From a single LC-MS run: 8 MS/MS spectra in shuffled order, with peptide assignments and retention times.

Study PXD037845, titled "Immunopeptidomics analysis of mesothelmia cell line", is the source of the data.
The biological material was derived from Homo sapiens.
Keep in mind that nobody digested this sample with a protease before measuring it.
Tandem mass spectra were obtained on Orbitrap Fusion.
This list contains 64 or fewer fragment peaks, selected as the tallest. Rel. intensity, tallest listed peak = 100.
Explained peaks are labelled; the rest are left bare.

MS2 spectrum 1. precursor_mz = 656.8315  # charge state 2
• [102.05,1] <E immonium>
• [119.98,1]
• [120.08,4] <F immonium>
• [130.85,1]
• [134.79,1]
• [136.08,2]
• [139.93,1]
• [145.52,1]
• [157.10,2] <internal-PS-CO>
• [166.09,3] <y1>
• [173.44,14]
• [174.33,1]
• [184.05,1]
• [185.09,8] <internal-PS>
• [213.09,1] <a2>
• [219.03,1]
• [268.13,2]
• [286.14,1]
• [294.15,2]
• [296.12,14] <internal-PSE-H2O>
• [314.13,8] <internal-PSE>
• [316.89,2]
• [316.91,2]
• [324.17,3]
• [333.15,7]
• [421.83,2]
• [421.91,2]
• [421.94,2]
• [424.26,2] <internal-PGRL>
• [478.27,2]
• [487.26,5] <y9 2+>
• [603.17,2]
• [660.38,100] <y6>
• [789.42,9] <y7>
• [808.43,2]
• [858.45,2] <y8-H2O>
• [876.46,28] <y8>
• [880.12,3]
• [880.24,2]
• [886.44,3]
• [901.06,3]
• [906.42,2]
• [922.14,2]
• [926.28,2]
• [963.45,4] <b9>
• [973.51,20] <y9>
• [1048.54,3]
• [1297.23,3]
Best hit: (-17.03)-QEVPSEPGRLAF (confidence 0.99)
RT (min): 78.0

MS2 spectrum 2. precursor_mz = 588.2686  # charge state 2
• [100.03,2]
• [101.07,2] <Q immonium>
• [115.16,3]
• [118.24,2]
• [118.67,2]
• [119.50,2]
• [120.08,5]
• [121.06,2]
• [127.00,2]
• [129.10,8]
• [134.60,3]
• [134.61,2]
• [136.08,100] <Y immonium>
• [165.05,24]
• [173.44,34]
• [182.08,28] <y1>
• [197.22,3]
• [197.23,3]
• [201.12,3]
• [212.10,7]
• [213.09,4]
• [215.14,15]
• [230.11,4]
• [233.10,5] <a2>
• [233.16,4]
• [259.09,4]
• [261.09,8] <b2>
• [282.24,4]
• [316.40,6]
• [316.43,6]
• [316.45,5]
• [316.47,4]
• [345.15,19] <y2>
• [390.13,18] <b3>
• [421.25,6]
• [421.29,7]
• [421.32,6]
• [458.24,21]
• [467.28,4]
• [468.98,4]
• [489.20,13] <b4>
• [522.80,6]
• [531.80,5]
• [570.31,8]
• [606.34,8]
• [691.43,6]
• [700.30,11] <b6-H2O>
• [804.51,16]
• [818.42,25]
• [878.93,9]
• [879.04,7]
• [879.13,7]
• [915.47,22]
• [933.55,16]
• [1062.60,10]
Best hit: MEEVQTLYY (confidence 0.99)
Likely interfering peptide: LEELQKRFI (2+, m/z 588.34): y5 691.43, y6 804.51, y7 933.55, y8 1062.60
RT (min): 70.5

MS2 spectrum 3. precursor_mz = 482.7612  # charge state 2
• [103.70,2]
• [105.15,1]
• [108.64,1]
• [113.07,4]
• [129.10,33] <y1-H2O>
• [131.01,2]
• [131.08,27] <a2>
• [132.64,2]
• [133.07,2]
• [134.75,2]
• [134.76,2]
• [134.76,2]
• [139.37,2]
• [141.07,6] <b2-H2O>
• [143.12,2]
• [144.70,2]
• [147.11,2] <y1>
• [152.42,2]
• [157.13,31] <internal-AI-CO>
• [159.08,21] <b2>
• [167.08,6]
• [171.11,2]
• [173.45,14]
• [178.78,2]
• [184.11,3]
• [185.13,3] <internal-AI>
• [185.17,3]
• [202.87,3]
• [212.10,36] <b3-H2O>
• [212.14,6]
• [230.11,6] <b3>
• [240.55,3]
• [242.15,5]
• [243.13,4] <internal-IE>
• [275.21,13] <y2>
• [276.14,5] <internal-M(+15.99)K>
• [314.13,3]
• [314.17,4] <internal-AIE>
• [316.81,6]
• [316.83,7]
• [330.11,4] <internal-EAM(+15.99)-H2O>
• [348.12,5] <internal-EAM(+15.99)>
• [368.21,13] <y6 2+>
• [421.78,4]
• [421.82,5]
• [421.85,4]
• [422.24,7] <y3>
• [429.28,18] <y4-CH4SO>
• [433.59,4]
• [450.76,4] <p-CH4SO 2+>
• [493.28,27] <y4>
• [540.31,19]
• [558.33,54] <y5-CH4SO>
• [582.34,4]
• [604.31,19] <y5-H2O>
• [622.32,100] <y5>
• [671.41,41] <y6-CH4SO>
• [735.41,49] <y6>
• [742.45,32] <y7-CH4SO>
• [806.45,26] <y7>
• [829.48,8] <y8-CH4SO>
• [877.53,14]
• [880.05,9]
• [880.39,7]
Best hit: ASAIEAM(+15.99)KK (confidence 0.99)
RT (min): 19.5

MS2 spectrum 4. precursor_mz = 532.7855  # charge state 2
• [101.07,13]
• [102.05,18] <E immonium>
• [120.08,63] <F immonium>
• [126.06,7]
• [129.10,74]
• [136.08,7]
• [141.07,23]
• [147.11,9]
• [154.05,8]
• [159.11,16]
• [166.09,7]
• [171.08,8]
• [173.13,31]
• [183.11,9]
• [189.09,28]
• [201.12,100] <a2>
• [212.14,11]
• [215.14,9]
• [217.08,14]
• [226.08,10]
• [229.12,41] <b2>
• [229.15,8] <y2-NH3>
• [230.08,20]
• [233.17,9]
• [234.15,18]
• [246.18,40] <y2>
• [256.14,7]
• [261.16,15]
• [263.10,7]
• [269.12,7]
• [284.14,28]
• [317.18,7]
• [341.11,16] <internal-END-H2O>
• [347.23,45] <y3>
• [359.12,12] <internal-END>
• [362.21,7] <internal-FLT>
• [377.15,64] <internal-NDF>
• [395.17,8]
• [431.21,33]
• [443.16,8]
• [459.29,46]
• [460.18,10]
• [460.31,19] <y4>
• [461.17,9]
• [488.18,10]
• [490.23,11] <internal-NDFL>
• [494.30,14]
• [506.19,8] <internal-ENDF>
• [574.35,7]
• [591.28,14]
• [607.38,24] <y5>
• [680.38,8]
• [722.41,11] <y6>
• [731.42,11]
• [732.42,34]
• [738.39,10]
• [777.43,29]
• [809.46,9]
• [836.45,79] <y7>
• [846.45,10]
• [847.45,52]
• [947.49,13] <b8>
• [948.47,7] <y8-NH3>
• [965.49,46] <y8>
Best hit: VENDFLTKV (confidence 0.99)
RT (min): 54.8

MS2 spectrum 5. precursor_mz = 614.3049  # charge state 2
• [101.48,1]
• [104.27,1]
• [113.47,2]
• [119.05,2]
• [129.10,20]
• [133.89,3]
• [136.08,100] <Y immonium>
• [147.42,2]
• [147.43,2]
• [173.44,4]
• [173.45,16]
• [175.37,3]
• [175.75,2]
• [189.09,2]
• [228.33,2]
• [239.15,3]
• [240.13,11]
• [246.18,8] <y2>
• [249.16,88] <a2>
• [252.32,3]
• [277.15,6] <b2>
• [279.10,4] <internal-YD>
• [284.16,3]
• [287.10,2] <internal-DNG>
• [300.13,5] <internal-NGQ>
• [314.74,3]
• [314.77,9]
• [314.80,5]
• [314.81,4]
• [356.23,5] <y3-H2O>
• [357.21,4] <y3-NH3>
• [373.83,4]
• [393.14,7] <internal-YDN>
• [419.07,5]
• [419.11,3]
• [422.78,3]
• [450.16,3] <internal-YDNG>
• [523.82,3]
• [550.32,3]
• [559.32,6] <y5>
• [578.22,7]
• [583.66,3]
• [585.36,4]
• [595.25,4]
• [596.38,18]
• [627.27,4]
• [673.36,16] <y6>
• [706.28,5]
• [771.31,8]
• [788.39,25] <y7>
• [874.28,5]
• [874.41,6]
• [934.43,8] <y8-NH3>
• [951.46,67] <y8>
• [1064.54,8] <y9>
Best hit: YIYDNGQQKV (confidence 0.99)
RT (min): 34.6

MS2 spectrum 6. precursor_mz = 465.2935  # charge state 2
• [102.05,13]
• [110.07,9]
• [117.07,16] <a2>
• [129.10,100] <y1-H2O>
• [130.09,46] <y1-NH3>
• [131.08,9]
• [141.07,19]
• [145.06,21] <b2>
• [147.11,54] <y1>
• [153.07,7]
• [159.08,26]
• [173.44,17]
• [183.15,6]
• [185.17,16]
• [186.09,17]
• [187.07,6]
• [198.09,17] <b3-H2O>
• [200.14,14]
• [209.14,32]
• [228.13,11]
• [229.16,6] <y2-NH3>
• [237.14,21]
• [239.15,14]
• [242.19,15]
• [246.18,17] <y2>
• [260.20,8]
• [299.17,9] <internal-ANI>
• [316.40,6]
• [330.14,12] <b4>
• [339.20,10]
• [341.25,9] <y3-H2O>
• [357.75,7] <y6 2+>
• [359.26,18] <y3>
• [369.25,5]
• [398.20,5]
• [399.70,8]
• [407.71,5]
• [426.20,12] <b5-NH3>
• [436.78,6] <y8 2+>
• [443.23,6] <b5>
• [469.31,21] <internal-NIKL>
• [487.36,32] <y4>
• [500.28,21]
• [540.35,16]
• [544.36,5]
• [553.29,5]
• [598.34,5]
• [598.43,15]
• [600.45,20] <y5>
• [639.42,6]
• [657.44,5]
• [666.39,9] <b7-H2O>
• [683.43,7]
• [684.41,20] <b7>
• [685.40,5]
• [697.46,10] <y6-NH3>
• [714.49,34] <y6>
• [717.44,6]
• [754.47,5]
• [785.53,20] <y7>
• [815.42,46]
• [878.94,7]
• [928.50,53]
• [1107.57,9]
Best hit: GSANIKLVK (confidence 0.99)
RT (min): 24.4

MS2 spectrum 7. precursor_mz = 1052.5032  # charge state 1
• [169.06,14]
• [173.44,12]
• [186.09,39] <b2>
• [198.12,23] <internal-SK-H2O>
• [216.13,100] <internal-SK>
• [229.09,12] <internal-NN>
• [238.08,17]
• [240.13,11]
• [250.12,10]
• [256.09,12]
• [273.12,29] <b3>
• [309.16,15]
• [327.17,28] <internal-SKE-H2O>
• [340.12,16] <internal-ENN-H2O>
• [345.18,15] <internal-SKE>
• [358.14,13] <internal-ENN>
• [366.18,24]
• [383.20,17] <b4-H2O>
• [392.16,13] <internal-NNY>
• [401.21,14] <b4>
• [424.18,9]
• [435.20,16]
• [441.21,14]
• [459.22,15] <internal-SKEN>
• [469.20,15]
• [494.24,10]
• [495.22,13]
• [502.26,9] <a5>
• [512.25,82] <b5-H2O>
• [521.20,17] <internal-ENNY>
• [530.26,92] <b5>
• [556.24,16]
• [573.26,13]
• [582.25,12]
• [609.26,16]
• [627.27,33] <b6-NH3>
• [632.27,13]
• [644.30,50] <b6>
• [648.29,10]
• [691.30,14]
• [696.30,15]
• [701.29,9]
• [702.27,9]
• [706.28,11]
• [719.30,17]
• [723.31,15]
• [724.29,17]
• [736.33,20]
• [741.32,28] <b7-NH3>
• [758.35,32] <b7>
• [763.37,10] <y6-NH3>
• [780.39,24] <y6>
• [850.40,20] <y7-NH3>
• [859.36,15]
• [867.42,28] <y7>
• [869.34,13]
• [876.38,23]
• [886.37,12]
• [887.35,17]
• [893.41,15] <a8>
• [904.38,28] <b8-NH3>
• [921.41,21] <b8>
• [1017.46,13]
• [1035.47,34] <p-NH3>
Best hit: GQSKENNYL (confidence 0.99)
RT (min): 26.4

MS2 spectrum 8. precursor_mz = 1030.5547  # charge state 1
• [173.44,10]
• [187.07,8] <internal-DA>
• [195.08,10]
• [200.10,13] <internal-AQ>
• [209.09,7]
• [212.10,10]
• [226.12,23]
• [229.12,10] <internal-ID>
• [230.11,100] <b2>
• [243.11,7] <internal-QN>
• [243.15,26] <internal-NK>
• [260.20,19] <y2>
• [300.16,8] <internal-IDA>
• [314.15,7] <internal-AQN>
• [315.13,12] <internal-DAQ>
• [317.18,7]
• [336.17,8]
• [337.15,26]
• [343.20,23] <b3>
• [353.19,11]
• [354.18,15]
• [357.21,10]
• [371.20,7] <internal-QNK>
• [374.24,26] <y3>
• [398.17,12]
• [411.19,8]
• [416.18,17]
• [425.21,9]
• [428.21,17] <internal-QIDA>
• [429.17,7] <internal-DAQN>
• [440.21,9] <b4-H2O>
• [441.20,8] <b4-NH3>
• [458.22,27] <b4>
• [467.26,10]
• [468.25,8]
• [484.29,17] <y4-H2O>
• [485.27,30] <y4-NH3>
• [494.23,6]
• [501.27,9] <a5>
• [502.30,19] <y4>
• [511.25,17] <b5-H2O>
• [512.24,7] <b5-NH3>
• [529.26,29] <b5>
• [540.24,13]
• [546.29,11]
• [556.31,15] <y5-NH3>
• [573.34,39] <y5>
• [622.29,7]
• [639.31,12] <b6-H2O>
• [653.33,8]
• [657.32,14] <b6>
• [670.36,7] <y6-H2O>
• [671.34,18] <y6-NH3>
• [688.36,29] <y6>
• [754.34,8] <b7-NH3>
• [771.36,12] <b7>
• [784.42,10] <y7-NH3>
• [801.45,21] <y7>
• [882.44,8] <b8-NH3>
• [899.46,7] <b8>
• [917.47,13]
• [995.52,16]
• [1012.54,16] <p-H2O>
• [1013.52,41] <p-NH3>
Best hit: TQIDAQNKL (confidence 0.99)
RT (min): 29.4